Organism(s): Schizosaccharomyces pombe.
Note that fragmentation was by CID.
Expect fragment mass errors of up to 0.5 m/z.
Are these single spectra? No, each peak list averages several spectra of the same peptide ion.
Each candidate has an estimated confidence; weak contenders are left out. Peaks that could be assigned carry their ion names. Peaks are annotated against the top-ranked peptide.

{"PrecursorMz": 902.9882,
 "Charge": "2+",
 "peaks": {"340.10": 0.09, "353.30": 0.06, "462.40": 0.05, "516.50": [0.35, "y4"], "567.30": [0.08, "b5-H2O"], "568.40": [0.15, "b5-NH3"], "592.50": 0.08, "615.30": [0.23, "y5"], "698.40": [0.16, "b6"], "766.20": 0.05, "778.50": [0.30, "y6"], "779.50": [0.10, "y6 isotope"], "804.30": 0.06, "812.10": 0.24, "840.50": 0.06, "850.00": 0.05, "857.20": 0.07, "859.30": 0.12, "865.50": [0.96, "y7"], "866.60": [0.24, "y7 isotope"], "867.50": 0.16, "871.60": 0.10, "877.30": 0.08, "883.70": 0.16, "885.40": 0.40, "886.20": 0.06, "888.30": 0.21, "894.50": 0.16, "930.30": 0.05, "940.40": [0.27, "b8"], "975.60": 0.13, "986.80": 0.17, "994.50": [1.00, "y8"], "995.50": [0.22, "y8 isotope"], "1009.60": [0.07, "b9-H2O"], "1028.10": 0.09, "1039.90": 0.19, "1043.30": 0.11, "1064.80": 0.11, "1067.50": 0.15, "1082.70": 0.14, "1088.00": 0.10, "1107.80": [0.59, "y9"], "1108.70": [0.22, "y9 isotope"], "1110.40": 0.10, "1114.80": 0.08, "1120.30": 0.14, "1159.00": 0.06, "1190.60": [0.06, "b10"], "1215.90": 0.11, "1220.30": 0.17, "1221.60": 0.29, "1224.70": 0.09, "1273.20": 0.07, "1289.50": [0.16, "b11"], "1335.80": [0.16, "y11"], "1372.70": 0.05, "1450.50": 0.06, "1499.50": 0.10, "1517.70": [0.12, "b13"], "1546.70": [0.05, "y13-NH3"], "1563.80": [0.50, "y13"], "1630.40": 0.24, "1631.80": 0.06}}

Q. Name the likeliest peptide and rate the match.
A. IQLDDLLESYVDLLR
Estimated confidence: confident

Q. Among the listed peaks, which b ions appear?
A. b6, b8, b10, b11 and b13.

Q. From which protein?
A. Uncharacterized WD repeat-containing protein C4F8.11 (SPAC4F8.11, O14186), residues 714 to 728.